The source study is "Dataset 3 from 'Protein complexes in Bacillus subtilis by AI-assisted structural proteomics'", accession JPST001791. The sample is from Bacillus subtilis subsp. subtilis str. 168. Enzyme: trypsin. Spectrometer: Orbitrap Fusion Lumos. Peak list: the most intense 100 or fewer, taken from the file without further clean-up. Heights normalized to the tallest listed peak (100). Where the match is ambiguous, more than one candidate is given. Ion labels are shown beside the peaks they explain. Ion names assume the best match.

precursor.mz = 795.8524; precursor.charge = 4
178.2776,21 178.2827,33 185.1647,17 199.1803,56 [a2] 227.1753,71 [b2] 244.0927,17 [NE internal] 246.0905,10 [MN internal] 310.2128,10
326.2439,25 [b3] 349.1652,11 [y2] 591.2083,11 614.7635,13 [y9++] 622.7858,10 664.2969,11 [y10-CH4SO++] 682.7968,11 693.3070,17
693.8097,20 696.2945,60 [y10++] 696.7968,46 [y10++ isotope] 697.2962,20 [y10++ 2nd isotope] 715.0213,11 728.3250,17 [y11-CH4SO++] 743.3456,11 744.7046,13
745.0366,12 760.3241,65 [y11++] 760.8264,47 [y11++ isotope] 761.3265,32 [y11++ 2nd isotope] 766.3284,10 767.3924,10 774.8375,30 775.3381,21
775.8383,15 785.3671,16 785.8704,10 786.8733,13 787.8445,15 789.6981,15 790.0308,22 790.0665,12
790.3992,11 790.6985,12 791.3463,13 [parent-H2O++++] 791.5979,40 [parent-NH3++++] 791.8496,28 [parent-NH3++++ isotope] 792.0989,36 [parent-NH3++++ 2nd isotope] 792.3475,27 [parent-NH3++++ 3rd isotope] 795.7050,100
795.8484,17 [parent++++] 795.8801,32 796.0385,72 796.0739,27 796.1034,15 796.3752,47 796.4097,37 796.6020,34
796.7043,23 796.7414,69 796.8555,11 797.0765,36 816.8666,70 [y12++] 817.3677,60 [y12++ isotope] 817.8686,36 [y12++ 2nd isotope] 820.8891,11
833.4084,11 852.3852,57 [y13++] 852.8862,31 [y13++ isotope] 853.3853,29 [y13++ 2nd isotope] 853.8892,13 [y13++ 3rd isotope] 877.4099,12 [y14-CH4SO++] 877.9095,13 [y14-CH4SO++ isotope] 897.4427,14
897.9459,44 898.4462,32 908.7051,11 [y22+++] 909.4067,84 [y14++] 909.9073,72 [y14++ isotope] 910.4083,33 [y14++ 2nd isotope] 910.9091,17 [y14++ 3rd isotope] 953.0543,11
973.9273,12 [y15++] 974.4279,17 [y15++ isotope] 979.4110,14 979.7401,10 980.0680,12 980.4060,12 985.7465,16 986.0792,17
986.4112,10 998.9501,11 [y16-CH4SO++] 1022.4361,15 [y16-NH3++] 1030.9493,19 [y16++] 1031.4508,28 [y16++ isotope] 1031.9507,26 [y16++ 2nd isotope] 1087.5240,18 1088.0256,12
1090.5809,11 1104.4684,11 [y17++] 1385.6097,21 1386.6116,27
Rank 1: ILVMNEDGTM[+15.9949]NENALQYQGM[+15.9949]DRFEC[+71.0371]R
ID confidence: 85%
Could also be: none of these (15%)
From protein: Valine--tRNA ligase (valS, Q05873)
Taxon: Bacillus subtilis